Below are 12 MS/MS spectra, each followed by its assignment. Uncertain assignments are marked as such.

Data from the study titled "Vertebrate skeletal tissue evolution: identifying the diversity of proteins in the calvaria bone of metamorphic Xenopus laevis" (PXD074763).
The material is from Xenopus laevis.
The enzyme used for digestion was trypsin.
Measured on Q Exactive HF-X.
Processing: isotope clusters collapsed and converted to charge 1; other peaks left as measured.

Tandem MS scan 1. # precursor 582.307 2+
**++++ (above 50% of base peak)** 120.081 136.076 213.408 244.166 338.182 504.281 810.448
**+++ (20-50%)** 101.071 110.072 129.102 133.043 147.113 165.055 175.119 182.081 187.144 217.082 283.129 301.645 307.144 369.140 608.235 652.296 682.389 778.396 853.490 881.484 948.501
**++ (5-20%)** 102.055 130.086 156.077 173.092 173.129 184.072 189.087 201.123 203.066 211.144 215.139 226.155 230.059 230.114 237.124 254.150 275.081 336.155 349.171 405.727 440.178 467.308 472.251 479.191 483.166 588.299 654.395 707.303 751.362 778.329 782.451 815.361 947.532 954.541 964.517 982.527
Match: SEVRPLQATY
Est. probability: 99%
Calculated monoisotopic mass: 1162.5982 Da; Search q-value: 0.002
Peak annotations:
imm(Q)	101.07
imm(E)	102.06
imm(Y)	136.08
y1	182.08
a2	189.09
b2	217.08
y2	283.13
y3-H2O	336.16
b7 2+	405.73
b4	472.25
a6	654.40
b6	682.39
a7	782.45
b7	810.45
a8	853.49
b8	881.48
y8	947.53
a9	954.54
b9-H2O	964.52
b9	982.53

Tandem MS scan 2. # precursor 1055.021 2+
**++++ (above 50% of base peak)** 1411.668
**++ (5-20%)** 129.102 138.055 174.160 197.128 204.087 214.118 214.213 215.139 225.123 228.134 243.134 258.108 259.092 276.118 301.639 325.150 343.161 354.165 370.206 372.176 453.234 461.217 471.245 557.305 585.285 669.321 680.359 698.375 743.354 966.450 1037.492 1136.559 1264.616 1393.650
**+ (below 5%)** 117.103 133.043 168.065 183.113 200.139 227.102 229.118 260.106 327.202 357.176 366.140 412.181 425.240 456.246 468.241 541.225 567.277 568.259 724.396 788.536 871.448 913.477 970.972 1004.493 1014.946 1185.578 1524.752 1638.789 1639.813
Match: EIEVNIPEGQEKPEAAVQE
Est. probability: 99%
Calculated monoisotopic mass: 2108.0273 Da; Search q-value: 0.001
Peak annotations:
int(NI-CO)	200.14
int(VN)	214.12
a2	215.14
b2-H2O	225.12
int(PE)	227.10
int(NI)	228.13
int(EV)	229.12
b2	243.13
y2-H2O	258.11
y2-NH3	259.09
y2	276.12
int(EVN-H2O)	325.15
int(VNI)	327.20
int(EVN)	343.16
b3-H2O	354.17
y3-H2O	357.18
int(AAVQ)	370.21
b3	372.18
int(PEGQ)	412.18
b4-H2O	453.23
int(IEVN)	456.25
int(PEAAV)	468.24
b4	471.25
int(PEGQE)	541.23
b5-H2O	567.28
b5-NH3	568.26
b5	585.29
int(PEGQEK)	669.32
b6-H2O	680.36
b6	698.38
y7	743.35
y8	871.45
y11	1185.58
y13-H2O	1393.65
y13	1411.67
y14	1524.75
y15	1638.79

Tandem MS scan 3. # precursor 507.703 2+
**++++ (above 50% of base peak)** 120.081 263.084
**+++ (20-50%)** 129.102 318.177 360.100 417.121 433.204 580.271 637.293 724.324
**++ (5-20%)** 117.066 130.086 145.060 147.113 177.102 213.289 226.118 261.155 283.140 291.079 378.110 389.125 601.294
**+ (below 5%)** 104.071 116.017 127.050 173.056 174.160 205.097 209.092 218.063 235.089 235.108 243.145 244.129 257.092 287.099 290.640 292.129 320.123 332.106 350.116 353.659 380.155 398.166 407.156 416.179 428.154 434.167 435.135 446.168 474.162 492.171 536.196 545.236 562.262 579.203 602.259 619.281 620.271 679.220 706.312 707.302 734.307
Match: C[Pyro-carbamidomethyl]FSGFDGNK
Est. probability: 75%
Peak annotations:
a1	116.02
int(SG-CO)	117.07
imm(F)	120.08
int(SG-H2O)	127.05
y1-H2O	129.10
y1-NH3	130.09
int(SG)	145.06
y1	147.11
int(DG)	173.06
int(GF-CO)	177.10
int(GF)	205.10
int(FS)	235.11
y2-H2O	243.15
y2-NH3	244.13
y2	261.16
a2	263.08
int(DGN)	287.10
y5 2+	290.64
b2	291.08
int(FSG)	292.13
y3	318.18
int(GFD)	320.12
a3	350.12
y7-H2O 2+	353.66
b3-H2O	360.10
b3	378.11
int(SGFD)	407.16
y4-NH3	416.18
b4-H2O	417.12
y4	433.20
int(FDGN)	434.17
b4	435.14
y5-H2O	562.26
y5	580.27
y6-H2O	619.28
y6-NH3	620.27
y6	637.29
b6-H2O	679.22
y7-H2O	706.31
y7-NH3	707.30
y7	724.32

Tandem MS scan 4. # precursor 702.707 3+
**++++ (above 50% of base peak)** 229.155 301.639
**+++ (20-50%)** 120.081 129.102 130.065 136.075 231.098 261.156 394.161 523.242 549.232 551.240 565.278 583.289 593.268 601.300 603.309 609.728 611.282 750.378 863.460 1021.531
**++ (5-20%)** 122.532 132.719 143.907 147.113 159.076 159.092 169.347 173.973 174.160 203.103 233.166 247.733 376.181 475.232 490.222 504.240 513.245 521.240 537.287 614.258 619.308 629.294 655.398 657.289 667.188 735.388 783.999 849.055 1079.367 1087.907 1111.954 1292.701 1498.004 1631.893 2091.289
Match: EKDLQGLTSLSALFLNN[Deamidated]NK
Est. probability: 85%
Calculated monoisotopic mass: 2105.1004 Da; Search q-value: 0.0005
Peak annotations:
imm(F)	120.08
y1-H2O	129.10
y1	147.11
y2	261.16
y3	376.18
y4	490.22
y5	603.31
y6	750.38
y7	863.46
y9	1021.53

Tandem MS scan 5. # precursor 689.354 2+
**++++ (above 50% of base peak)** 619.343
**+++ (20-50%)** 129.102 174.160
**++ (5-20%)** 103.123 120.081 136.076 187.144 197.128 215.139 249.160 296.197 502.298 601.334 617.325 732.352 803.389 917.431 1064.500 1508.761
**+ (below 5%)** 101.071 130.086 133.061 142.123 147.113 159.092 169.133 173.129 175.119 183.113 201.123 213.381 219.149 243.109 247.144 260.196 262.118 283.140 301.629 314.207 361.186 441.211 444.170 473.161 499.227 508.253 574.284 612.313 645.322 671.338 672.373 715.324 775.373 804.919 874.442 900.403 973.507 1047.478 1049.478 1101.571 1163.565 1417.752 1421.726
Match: LTVFNAN[Deamidated]DNQIK
Est. probability: 99%
Calculated monoisotopic mass: 1376.6936 Da; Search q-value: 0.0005; Protein: Mimecan (ogn.S, Q66KZ5)
Peak annotations:
imm(Q)	101.07
imm(F)	120.08
y1-H2O	129.10
y1-NH3	130.09
y1	147.11
a2	187.14
b2-H2O	197.13
b2	215.14
y2	260.20
b3-H2O	296.20
b3	314.21
int(VFN)	361.19
int(N[Deamidated]DNQ)	473.16
y4	502.30
y5	617.33
y6-NH3	715.32
y6	732.35
y7	803.39
y8-NH3	900.40
y8	917.43
y9-NH3	1047.48
y9	1064.50
y10	1163.57

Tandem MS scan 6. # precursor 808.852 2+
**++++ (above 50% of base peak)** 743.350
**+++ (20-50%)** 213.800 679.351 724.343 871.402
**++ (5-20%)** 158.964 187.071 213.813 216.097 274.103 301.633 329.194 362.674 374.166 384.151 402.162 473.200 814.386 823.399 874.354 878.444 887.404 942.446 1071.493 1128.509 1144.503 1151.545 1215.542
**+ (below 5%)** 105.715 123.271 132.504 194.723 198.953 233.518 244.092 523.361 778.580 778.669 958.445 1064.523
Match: GESGASGEAGAP[Oxidation]GPM[Oxidation]GPR
Est. probability: 50%
Lower-ranked matches: GESGASGEAGAP[Oxidation]GP[Oxidation]MGPR (prob. 20%)
These differ only in where the modification sits.
Peak annotations for the first candidate:
b2	187.07
int(SGA)	216.10
b3	274.10
y3	329.19
a5	374.17
b5-H2O	384.15
b5	402.16
y7-CH4SO	679.35
y7	743.35
y8	814.39
y9	871.40
b11	874.35
y10-CH4SO	878.44
y10	942.45
y11	1071.49
y12	1128.51
y13-CH4SO	1151.55
y13	1215.54

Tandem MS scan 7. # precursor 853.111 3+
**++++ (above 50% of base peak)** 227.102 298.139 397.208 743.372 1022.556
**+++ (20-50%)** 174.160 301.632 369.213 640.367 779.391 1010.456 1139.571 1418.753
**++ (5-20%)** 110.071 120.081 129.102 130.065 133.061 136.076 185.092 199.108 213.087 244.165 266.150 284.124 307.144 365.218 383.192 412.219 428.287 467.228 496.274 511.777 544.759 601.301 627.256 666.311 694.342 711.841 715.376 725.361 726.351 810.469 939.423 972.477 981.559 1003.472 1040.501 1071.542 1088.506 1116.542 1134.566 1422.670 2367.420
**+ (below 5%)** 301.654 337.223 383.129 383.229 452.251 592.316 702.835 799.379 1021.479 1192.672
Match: QYSPPAVPEAVPEAVPDAVPDALPK
Est. probability: 90%
Calculated monoisotopic mass: 2556.3112 Da; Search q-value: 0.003; Protein: Fetuin-B (fetub.L, A0A1L8GA27)
Peak annotations:
y1-H2O	129.10
imm(Y)	136.08
y2	244.17
int(PPA)	266.15
int(PDA)	284.12
int(PEA)	298.14
int(PPAV)	365.22
int(AVPD)	383.19
int(AVPE)	397.21
y4	428.29
y10 2+	511.78
y6	640.37
a7	715.38
b7-H2O	725.36
b7-NH3	726.35
b7	743.37
y8	810.47
y10	1022.56
b10	1040.50
b11	1139.57
y12	1192.67
y14	1418.75

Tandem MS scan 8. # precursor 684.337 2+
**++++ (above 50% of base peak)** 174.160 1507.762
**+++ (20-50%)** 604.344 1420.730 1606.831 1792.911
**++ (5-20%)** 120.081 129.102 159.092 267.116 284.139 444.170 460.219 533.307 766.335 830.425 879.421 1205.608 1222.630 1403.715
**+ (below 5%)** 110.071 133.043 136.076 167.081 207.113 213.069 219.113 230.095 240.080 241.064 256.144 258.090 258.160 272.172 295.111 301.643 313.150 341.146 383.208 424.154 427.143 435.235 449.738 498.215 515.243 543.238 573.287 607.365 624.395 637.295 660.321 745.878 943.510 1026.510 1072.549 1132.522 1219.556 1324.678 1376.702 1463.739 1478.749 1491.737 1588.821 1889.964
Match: YMELGISPEAEK isolated at M+1
Est. probability: 45%
Peak annotations:
y1-H2O	129.10
imm(Y)	136.08
a2	267.12
b2	295.11
b3	424.15
y5	573.29
y6	660.32
y8	830.43
y9	943.51
y10	1072.55

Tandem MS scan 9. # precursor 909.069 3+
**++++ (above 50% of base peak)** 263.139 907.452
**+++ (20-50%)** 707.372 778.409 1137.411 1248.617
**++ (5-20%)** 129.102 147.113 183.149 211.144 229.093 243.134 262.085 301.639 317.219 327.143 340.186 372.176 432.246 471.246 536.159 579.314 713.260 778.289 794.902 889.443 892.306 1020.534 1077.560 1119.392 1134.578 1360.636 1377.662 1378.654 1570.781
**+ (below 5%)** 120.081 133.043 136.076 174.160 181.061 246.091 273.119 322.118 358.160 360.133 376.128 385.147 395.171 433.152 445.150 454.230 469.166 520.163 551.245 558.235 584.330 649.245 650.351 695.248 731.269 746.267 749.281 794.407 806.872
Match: NM[Oxidation]NC[Carbamidomethyl]IEMGGNPLEN[Deamidated]GGIEAGAFDGLK
Est. probability: 80%
Lower-ranked matches: NM[Oxidation]NC[Carbamidomethyl]IEMGGN[Deamidated]PLENGGIEAGAFDGLK (prob. 5%)
Protein: Biglycan (bgn, Q9IB75)
Peak annotations for the first candidate:
imm(F)	120.08
y1-H2O	129.10
imm(C(cam))	133.04
y1	147.11
int(PL-CO)	183.15
int(PL)	211.14
int(GGN)	229.09
int(IE)	243.13
int(MGG)	246.09
b2	262.09
y3	317.22
int(PLE)	340.19
int(LEN[Deamidated])	358.16
int(MGGN)	360.13
b3	376.13
y4	432.25
y9 2+	454.23
b4	536.16
y5	579.31
b5	649.25
y6	650.35
y7	707.37
b6	778.29
y8	778.41
y16 2+	794.90
y9-H2O	889.44
b7-NH3	892.31
y9	907.45
y10	1020.53
y11	1077.56
b10-H2O	1119.39
y12	1134.58
b10	1137.41
y14-H2O	1360.64
y14	1378.65
y16-H2O	1570.78

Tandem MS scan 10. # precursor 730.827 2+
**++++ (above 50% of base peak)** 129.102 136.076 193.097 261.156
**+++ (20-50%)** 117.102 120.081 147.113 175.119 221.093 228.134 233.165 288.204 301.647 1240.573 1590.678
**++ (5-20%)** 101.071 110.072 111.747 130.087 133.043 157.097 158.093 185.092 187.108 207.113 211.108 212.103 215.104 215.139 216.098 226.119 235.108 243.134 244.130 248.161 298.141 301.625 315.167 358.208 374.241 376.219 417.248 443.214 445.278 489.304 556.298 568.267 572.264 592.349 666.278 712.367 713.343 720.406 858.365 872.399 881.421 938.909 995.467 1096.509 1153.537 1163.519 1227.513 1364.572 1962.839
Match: GYSGTN[Deamidated]C[Carbamidomethyl]QFAINK
Est. probability: 65%
Lower-ranked matches: GYSGTNC[Carbamidomethyl]Q[Deamidated]FAINK (prob. 35%)
These differ only in where the modification sits.
Protein: Vitamin K-dependent protein Z (proz.L, A0A1L8HH14)
Peak annotations for the first candidate:
imm(Q)	101.07
imm(F)	120.08
y1-H2O	129.10
y1-NH3	130.09
imm(C(cam))	133.04
imm(Y)	136.08
y1	147.11
a2	193.10
b2	221.09
int(IN)	228.13
y2-NH3	244.13
y2	261.16
y3	374.24
y4	445.28
y10-H2O 2+	568.27
y5	592.35
y6	720.41
y8	995.47
y9	1096.51
y10	1153.54
y11	1240.57

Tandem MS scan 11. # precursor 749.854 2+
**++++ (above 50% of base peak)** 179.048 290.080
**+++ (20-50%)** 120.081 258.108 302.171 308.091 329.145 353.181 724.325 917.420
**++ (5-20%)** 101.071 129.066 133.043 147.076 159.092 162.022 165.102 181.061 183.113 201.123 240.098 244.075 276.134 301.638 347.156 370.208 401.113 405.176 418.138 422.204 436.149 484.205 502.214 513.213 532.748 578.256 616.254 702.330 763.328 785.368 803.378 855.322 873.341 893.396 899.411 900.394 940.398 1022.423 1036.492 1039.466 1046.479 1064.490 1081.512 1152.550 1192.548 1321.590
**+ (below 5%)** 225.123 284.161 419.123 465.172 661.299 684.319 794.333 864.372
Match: SSTAIVSEPHDDLQ
Est. probability: 90%
Calculated monoisotopic mass: 1497.6947 Da; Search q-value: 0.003
Peak annotations:
imm(Q)	101.07
y1-H2O	129.07
y1	147.08
b3-H2O	258.11
b4-H2O	329.15
b4	347.16
y6	724.33
y8	940.40
y9	1039.47
y10	1152.55

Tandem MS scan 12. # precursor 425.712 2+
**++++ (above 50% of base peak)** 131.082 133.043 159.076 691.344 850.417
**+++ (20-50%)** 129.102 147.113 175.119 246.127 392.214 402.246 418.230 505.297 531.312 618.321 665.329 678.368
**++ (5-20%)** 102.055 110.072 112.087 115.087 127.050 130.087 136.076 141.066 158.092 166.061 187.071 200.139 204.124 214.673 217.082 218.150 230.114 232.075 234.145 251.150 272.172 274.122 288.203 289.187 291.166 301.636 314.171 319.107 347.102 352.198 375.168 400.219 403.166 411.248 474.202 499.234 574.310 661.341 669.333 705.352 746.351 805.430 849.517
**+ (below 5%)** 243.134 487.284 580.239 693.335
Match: SAC[Carbamidomethyl]LEAAK isolated at M+1
Est. probability: 99%
Calculated monoisotopic mass: 848.4062 Da; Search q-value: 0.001
Peak annotations:
imm(E)	102.06
y1-H2O	129.10
y1-NH3	130.09
a2	131.08
imm(C(cam))	133.04
b2-H2O	141.07
y1	147.11
b2	159.08
y2-H2O	200.14
y2	218.15
y3	289.19
int(LEA)	314.17
b3	319.11
y4-H2O	400.22
int(C[Carbamidomethyl]LE)	403.17
y4	418.23
int(AC[Carbamidomethyl]LE)	474.20
y5	531.31
y6	691.34